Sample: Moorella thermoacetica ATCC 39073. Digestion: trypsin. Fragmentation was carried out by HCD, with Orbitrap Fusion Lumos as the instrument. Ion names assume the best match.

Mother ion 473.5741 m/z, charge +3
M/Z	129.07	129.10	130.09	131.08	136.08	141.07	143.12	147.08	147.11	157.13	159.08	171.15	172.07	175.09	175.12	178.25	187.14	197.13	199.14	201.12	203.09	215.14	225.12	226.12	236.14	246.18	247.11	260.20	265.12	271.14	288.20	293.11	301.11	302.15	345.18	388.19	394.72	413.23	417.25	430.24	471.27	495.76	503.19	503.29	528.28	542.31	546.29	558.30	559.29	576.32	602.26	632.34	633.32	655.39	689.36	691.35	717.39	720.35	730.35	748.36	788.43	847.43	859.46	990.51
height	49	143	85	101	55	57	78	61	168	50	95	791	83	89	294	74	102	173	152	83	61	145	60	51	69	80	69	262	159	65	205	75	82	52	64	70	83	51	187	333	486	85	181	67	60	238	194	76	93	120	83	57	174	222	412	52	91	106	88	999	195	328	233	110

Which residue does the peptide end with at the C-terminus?
R, that is, arginine.

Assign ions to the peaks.
a2 = 131.08; b2-H2O = 141.07; b2 = 159.08; y1 = 175.12; y6^2 = 345.18; y7^2 = 394.72; y9^2 = 495.76; y4 = 503.29; y5 = 632.34; y6 = 689.36; y7 = 788.43; y8 = 859.46; y9 = 990.51

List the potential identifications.
GTGNVMAVGEEAKR
Assignment confidence: firm, 99%

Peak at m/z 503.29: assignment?
At m/z 503.29: y4, corresponding to the last 4 residues (EAKR), charge 1+.